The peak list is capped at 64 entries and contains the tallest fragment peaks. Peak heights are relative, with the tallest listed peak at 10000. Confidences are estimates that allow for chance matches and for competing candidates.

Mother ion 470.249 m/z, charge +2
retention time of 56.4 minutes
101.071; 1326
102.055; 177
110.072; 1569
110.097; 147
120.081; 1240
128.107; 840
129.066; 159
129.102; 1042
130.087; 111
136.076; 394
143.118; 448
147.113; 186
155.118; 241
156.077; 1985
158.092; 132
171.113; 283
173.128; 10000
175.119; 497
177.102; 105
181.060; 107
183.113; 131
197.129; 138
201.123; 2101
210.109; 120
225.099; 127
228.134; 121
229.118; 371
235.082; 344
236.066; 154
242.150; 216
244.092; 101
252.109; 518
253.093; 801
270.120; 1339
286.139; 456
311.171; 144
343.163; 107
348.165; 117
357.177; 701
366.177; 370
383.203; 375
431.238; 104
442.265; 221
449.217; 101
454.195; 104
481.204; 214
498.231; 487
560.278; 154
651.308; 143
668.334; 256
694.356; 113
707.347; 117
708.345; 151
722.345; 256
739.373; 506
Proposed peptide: TVAGIDLNH 99%
Modified residues: none | Calculated mass: 938.4821 Da | Share of listed intensity explained: 78% | Bond coverage: 6 of 8 | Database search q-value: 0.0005
Peaks accounted for:
101.071; 1326 [internal AG-CO]
102.055; 177 [?]
110.072; 1569 [immonium H]
110.097; 147 [?]
120.081; 1240 [?]
128.107; 840 [?]
129.066; 159 [internal AG]
129.102; 1042 [?]
130.087; 111 [?]
136.076; 394 [?]
143.118; 448 [internal VA-CO]
147.113; 186 [?]
155.118; 241 [?]
156.077; 1985 [y1]
158.092; 132 [?]
171.113; 283 [internal VA]
173.128; 10000 [a2]
175.119; 497 [?]
177.102; 105 [?]
181.060; 107 [?]
183.113; 131 [b2-H2O]
197.129; 138 [?]
201.123; 2101 [b2]
210.109; 120 [?]
225.099; 127 [?]
228.134; 121 [internal LN]
229.118; 371 [internal ID]
235.082; 344 [?]
236.066; 154 [?]
242.150; 216 [internal AGI]
244.092; 101 [?]
252.109; 518 [y2-H2O]
253.093; 801 [y2-NH3]
270.120; 1339 [y2]
286.139; 456 [internal GID]
311.171; 144 [b4-H2O]
343.163; 107 [internal DLN]
348.165; 117 [?]
357.177; 701 [internal AGID]
366.177; 370 [y3-NH3]
383.203; 375 [y3]
431.238; 104 [?]
442.265; 221 [b5]
449.217; 101 [?]
454.195; 104 [?]
481.204; 214 [y4-NH3]
498.231; 487 [y4]
560.278; 154 [?]
651.308; 143 [y6-NH3]
668.334; 256 [y6]
694.356; 113 [?]
707.347; 117 [?]
708.345; 151 [?]
722.345; 256 [y7-NH3]
739.373; 506 [y7]

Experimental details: The sample was obtained from Arabidopsis thaliana. Sample conditions: genotype: FER-GFP transgenic; treatment: FER-GFP pull-down. Proteolysis was carried out with trypsin. Setup: Q Exactive Plus, HCD.